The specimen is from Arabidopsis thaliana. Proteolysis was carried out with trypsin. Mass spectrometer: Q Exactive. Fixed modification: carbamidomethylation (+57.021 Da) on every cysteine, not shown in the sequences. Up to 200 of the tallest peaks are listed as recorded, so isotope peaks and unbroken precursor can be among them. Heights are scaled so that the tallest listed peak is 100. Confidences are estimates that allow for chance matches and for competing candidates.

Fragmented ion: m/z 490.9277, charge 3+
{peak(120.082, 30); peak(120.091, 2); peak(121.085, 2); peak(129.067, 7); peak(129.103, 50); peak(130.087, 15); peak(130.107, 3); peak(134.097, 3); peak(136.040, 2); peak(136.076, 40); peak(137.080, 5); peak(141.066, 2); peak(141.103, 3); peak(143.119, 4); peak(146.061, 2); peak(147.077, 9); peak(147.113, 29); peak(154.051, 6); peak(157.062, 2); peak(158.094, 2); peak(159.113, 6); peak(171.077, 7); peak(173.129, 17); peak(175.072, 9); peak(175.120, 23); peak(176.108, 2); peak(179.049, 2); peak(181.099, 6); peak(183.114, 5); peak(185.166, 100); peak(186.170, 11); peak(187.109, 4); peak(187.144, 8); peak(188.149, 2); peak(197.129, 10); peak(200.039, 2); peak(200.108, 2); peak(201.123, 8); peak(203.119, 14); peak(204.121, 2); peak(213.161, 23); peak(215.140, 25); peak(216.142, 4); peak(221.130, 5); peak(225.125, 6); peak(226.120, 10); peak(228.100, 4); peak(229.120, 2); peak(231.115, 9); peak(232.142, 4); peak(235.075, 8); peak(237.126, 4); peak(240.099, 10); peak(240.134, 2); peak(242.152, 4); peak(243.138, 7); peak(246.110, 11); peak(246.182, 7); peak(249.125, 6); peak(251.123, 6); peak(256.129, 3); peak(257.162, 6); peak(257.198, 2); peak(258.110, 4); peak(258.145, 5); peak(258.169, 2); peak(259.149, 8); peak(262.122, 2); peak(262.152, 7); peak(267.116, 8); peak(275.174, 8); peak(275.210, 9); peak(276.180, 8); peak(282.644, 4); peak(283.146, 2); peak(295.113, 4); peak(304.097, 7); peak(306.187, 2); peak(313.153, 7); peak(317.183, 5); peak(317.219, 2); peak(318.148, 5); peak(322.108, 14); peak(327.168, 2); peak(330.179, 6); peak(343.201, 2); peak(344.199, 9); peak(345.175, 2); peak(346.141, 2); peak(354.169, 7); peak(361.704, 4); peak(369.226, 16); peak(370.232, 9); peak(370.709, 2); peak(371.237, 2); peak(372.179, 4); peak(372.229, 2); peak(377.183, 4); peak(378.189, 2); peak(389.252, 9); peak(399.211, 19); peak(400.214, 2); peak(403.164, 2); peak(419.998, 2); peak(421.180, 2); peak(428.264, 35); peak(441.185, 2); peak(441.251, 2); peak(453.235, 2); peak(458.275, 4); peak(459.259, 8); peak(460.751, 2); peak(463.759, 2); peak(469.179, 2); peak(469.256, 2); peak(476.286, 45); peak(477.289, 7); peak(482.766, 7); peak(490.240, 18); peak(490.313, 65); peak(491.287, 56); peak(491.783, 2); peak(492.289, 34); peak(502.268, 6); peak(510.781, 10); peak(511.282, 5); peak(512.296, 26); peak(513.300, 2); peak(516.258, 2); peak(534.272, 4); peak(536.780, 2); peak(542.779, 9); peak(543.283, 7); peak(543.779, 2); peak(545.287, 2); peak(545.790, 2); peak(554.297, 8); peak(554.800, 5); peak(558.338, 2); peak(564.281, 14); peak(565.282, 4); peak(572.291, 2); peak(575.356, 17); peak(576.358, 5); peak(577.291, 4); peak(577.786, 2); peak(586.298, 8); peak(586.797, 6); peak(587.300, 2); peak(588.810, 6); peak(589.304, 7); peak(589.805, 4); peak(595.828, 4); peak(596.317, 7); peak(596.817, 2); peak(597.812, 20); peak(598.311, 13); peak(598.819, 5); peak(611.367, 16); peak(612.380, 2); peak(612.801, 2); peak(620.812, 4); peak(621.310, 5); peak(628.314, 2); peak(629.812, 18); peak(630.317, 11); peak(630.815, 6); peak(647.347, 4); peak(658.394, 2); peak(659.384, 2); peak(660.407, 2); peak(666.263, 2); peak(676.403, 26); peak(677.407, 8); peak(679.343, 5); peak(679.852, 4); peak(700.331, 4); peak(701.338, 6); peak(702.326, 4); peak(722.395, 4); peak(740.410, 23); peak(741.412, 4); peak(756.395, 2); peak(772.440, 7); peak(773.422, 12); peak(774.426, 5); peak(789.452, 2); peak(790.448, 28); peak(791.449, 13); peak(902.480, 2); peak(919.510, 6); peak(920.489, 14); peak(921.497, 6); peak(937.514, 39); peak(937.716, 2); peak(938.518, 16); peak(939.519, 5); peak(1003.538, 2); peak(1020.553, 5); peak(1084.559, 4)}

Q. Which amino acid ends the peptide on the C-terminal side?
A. Lysine, symbol K.

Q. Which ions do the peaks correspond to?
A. y1+ at 147.113, y2+ at 275.210, y3+ at 389.252, y4+ at 476.286, y5+ at 575.356, y6+ at 676.403, y7+ at 790.448, y8+ at 937.514, y8++ at 469.256, y9+ at 1084.559, y9++ at 542.779, y10++ at 586.298, y11++ at 629.812, y12++ at 679.343, y12+++ at 453.235, b2+ at 213.161, y1-H2O+ at 129.103, y1-NH3+ at 130.087, y2-H2O+ at 257.198, y3-NH3+ at 372.229, y4-H2O+ at 458.275, y4-NH3+ at 459.259, y6-H2O+ at 658.394, y6-NH3+ at 659.384, y7-H2O+ at 772.440, y7-NH3+ at 773.422, y8-H2O+ at 919.510, y8-NH3+ at 920.489, y8-NH3++ at 460.751, y9-CH4SO+ at 1020.553, y9-CH4SO++ at 510.781, y9-NH3++ at 534.272, y10-CH4SO++ at 554.297, y10-H2O++ at 577.291, y11-CH4SO++ at 597.812, y11-H2O++ at 620.812, y12-CH4SO++ at 647.347, b5-H2O+ at 516.258, a2+ at 185.166, SSM[Oxidation]-H2O internal at 304.097, SSM[Oxidation] internal at 322.108, SNK internal at 330.179, VSSM[Oxidation] internal at 421.180, SSM[Oxidation]F internal at 469.179, immonium F at 120.082, immonium F isotope at 121.085, y1-H2O+ isotope at 130.107, a2+ isotope at 186.170, y4+ isotope at 477.289, y9-CH4SO++ isotope at 511.282, y9++ isotope at 543.283, y10-CH4SO++ isotope at 554.800, y5+ isotope at 576.358, y10++ isotope at 586.797, y10++ 2nd isotope at 587.300, y11-CH4SO++ isotope at 598.311, y11-H2O++ isotope at 621.310, y11++ isotope at 630.317, y11++ 2nd isotope at 630.815, y6+ isotope at 677.407, y7-NH3+ isotope at 774.426, y7+ isotope at 791.449, y8-NH3+ isotope at 921.497, y8+ isotope at 938.518, y8+ 2nd isotope at 939.519

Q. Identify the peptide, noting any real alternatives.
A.
1. IVSSM[Oxidation]FNTVSNKK, 99%